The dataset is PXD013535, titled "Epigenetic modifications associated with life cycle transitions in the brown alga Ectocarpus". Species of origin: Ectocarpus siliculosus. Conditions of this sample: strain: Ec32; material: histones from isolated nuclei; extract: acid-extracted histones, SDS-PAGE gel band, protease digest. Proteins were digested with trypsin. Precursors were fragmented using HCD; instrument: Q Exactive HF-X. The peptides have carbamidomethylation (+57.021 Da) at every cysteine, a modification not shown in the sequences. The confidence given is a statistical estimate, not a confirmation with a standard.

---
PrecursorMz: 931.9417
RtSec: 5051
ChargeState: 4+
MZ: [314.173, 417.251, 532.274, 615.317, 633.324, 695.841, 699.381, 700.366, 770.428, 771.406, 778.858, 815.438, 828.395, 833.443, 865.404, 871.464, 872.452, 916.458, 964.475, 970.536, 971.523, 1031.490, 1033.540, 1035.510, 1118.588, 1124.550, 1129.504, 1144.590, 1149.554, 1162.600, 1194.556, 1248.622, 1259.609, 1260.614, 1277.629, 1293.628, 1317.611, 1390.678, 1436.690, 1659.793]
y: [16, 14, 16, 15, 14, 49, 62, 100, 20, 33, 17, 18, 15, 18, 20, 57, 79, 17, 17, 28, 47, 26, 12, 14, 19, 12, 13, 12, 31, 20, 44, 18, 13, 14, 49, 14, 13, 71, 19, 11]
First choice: AVAEEEEGEKEGGLAGVLSGM[+15.9949]FGAPVYDDEVDTIPK, 0.60
Peak annotations:
ion	m/z
y12(2+)	695.841
b16(2+)	778.858
b17(2+)	828.395
y8	916.458
y9	1031.490
y10	1194.556
y11	1293.628
y12	1390.678